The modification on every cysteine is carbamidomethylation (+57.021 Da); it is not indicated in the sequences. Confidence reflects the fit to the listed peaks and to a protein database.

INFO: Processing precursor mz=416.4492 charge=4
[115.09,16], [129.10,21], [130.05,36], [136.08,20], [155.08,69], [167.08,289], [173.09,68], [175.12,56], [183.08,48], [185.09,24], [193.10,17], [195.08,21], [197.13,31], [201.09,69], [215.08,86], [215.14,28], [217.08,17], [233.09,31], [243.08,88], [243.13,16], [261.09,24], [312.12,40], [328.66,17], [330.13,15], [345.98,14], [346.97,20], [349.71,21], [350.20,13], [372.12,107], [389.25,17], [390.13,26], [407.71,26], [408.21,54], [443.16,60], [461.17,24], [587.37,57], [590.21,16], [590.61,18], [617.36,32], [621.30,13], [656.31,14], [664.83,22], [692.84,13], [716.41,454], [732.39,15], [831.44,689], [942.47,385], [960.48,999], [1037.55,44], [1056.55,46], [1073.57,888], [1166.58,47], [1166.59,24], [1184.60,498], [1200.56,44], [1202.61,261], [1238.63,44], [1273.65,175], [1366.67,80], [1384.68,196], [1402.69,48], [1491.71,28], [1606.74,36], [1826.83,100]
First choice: EMEAELEDERKQR
How sure: 0.99
Modifications: none
Calculated mass: 1661.7679 Da
Precursor mass error: -0.1 ppm
Source protein: Myosin-9 (Myh9, Q8VDD5)
Assigned peaks:
173.09: int(EA-CO)
175.12: y_1
183.08: int(EA-H2O)
201.09: int(EA)
215.14: int(EL-CO)
233.09: a_2
243.08: b_2-H2O
243.13: int(EL)
261.09: b_2
312.12: int(EAE-H2O)
330.13: int(EAE)
349.71: y_5-H2O++
350.20: y_5-NH3++
372.12: b_3-H2O
390.13: b_3
407.71: y_6-NH3++
443.16: b_4-H2O
461.17: b_4
587.37: y_4
590.21: b_5
692.84: y_11-H2O++
716.41: y_5
831.44: y_6
942.47: y_7-H2O
960.48: y_7
1056.55: y_8-NH3
1073.57: y_8
1184.60: y_9-H2O
1202.61: y_9
1273.65: y_10
1384.68: y_11-H2O
1402.69: y_11

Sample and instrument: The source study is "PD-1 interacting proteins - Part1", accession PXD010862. organism=Mus musculus. The digestion used trypsin. Recorded on Orbitrap Fusion Lumos. Fragments with a clear isotope pattern were recalculated as singly charged ions.